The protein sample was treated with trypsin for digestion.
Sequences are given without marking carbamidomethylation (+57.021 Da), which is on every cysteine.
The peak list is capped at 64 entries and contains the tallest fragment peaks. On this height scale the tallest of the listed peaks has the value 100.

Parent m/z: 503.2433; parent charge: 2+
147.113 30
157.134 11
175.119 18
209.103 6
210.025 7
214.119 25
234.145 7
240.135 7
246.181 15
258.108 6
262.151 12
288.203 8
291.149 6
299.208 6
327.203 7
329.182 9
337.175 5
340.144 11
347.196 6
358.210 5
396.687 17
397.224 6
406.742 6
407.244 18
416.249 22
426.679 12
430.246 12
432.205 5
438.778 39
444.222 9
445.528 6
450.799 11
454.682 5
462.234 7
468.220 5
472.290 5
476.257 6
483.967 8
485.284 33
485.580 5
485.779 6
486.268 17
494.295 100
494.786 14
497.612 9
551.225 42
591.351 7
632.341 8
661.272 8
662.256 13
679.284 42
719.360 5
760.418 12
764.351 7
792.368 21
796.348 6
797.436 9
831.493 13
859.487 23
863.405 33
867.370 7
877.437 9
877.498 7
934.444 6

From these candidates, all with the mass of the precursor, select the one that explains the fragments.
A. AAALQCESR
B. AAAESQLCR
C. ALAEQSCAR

Chosen: A (AAALQCESR).

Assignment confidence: 99%
Peak labels: 175.119 y1, 214.119 b3, 262.151 y2, 299.208 a4, 327.203 b4, 340.144 y5++, 396.687 y6++, 432.205 y7++, 551.225 y4, 661.272 y5-H2O, 662.256 y5-NH3, 679.284 y5, 792.368 y6, 863.405 y7, 934.444 y8